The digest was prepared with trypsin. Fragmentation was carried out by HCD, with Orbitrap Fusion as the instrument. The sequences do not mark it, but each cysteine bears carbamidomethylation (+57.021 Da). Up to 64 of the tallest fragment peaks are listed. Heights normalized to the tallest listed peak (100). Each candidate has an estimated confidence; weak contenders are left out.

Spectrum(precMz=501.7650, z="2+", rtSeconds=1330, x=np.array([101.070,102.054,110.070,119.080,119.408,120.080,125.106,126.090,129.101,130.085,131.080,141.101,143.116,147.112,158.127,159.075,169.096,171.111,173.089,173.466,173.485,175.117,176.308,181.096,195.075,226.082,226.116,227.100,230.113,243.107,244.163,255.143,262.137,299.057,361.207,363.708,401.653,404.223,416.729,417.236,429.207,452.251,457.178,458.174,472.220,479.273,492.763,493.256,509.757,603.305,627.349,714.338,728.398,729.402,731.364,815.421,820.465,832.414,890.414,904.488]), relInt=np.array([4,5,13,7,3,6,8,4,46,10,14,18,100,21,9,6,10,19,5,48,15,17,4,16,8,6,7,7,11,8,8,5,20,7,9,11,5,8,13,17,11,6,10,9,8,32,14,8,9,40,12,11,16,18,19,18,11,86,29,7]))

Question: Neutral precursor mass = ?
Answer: A neutral mass of 1001.515 Da follows from (m/z − 1.00728) × 2.

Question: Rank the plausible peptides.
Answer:
- GITQNQVDK (prob. 99%)

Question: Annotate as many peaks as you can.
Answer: 101.070 immonium Q | 129.101 y1-H2O | 130.085 y1-NH3 | 143.116 a2 | 147.112 y1 | 171.111 b2 | 244.163 a3 | 262.137 y2 | 361.207 y3 | 603.305 y5 | 714.338 y6-NH3 | 731.364 y6 | 832.414 y7

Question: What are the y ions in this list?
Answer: y1, y2, y3, y5, y6 and y7.

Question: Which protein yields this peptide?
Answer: N-acetyltaurine hydrolase (ROHU_002133, A0A498NZP2), residues 328 to 336; number of other genes with the same peptide: 1.